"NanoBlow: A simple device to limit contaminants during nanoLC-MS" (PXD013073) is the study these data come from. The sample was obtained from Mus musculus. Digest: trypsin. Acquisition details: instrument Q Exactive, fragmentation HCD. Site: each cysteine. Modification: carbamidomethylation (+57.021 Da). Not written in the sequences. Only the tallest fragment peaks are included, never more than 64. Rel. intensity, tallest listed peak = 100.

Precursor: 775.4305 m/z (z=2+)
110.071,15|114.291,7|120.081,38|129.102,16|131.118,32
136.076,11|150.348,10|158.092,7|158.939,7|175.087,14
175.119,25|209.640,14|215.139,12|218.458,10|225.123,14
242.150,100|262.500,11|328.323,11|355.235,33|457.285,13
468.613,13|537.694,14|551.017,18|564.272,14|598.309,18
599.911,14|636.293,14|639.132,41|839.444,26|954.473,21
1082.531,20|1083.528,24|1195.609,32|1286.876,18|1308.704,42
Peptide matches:
1. LQLLQDLQEFFR [0.99]
Formula: C72H112N18O20; Precursor error: +10.6 ppm; Backbone bonds with an ion: 7 of 11; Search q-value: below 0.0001; From protein: SLIT-ROBO Rho GTPase-activating protein 3 (Srgap3, Q812A2); Precursor neutral mass: 1548.846 Da; Residues the ladder does not order: L1-Q2, L7-Q8, E9-F11
Matched peaks: imm F (120.081); y1-NH3 (158.092); y1 (175.119); b2-NH3 (225.123); b2 (242.150); b3 (355.235); y4 (598.309); y6 (839.444); y7 (954.473); y8 (1082.531); y8 M+1 (1083.528); y9 (1195.609); y10 (1308.704)